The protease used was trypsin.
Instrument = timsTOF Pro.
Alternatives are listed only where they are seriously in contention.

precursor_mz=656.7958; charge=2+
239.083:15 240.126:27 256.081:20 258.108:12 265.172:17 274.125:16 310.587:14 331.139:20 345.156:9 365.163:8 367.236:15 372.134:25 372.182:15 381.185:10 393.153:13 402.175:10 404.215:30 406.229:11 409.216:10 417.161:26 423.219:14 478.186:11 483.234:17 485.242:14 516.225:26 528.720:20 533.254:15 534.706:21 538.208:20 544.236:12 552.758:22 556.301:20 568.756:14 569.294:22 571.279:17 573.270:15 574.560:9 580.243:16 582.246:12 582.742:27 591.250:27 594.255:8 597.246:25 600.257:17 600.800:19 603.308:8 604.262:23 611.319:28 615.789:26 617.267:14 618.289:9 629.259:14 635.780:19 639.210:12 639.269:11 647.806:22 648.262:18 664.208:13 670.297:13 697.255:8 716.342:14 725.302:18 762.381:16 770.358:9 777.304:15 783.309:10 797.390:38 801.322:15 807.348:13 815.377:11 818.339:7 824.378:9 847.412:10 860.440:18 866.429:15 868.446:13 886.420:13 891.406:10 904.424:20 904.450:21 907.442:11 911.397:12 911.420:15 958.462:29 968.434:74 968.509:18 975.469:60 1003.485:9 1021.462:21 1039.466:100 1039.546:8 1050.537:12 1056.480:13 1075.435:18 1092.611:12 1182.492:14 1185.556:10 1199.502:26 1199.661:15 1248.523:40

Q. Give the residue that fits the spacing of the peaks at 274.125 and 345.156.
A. Gap 71.031: alanine (A), residue mass 71.037.

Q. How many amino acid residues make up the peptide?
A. Length: 12 residues.

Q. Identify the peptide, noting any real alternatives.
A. IC[Carbamidomethyl]AGSNLESSM[Oxidation]K
Estimated confidence: firm, 99%

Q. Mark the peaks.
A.
274.125	b(2)
345.156	b(3)
381.185	y(3)
402.175	b(4)
404.215	y(4)-CH4SO
533.254	y(5)-CH4SO
591.250	y(11)-H2O++
597.246	y(5)
600.257	y(11)++
716.342	b(7)
807.348	y(7)-NH3
824.378	y(7)
847.412	y(8)-CH4SO
911.420	y(8)
968.434	y(9)
975.469	y(10)-CH4SO
1021.462	y(10)-H2O
1039.466	y(10)
1182.492	y(11)-NH3
1199.502	y(11)

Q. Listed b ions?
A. b2, b3, b4 and b7.

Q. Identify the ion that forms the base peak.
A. Peak m/z 1039.466 -> y(10): the last 10 residues (AGSNLESSMK), charge 1+.

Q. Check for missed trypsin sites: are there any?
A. None.